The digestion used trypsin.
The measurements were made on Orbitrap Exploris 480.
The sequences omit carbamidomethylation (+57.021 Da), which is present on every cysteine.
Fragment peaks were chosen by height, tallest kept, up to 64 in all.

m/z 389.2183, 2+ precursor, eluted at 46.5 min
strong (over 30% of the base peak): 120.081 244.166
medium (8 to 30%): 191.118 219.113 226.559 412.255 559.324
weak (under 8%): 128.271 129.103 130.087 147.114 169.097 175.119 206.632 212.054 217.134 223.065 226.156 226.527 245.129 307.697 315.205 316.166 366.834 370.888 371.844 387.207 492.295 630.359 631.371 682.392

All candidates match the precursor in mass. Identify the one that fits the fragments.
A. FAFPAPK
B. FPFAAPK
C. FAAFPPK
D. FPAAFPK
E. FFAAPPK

Choice A, FAFPAPK.

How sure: firm
Labelled peaks: 120.081 imm F; 129.103 y1-H2O; 130.087 y1-NH3; 147.114 y1; 169.097 internal PA; 191.118 a2; 206.632 y4++; 217.134 internal FP-CO; 219.113 b2; 226.156 y2-H2O; 244.166 y2; 245.129 internal FP; 315.205 y3; 316.166 internal AFP; 412.255 y4; 559.324 y5; 630.359 y6